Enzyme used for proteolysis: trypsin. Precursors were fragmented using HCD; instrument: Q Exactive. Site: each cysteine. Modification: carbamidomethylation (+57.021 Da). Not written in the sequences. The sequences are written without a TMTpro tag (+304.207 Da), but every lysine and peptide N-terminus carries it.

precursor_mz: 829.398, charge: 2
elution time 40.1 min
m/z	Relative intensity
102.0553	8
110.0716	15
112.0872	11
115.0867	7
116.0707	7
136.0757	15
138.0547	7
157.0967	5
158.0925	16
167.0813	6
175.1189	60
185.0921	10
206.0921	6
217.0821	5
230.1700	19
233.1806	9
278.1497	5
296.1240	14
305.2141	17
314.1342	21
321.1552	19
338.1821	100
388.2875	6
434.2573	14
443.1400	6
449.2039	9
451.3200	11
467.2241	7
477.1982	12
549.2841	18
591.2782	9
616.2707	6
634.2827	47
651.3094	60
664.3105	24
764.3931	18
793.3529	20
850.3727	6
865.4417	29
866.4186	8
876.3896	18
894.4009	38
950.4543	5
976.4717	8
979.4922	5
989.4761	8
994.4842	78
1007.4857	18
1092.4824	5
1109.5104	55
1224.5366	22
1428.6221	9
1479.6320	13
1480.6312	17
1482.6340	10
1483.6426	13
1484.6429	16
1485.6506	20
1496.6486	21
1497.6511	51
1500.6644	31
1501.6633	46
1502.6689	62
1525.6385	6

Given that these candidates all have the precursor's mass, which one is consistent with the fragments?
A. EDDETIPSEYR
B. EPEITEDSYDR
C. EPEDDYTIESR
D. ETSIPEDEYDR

It is A, EDDETIPSEYR.

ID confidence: confident
Peak assignments:
m/z 175.12: y1
m/z 338.18: y2
m/z 467.22: y3
m/z 651.31: y5
m/z 764.39: y6
m/z 865.44: y7
m/z 994.48: y8
m/z 1109.51: y9
m/z 1224.54: y10
m/z 434.26: b1
m/z 549.28: b2
m/z 664.31: b3
m/z 793.35: b4
m/z 894.40: b5
m/z 1007.49: b6
m/z 158.09: y1-NH3
m/z 321.16: y2-NH3
m/z 634.28: y5-NH3
m/z 976.47: y8-H2O
m/z 1092.48: y9-NH3
m/z 876.39: b5-H2O
m/z 989.48: b6-H2O
m/z 979.49: a6
m/z 157.10: PS-CO internal
m/z 167.08: PS-H2O internal
m/z 185.09: PS internal
m/z 217.08: SE internal
m/z 296.12: PSE-H2O internal
m/z 314.13: PSE internal
m/z 477.20: PSEY internal
m/z 102.06: imm(E)
m/z 112.09: imm(R-NH3)
m/z 136.08: imm(Y)
m/z 305.21: whole tag